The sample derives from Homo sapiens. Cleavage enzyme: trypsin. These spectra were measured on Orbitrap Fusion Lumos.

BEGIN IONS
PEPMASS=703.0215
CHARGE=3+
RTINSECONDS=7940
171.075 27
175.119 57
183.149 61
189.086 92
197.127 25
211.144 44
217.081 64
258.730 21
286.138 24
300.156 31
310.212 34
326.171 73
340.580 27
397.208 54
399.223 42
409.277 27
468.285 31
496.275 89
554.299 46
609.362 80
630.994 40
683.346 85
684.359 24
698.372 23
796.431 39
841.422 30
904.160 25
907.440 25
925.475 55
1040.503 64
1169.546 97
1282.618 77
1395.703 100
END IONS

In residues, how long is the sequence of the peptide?
It has 18 residues.

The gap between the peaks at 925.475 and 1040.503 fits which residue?
The residue mass of aspartate (D) is 115.027, which matches the gap of 115.028.

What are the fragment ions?
y1 175.12; internal PL-CO 183.15; a2 189.09; internal PL 211.14; b2 217.08; a3 286.14; internal LDA 300.16; internal PLD 326.17; internal PLDA 397.21; internal LDAV 399.22; internal PLDAV 496.28; y4 554.30; internal PLDAVL 609.36; y16³⁺ 630.99; y5 683.35; y11²⁺ 698.37; y6 796.43; y7 925.48; y8 1040.50; y9 1169.55; y10 1282.62; y11 1395.70

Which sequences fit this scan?
SEPLDAVLIEDELEELHR
Estimated probability: 0.99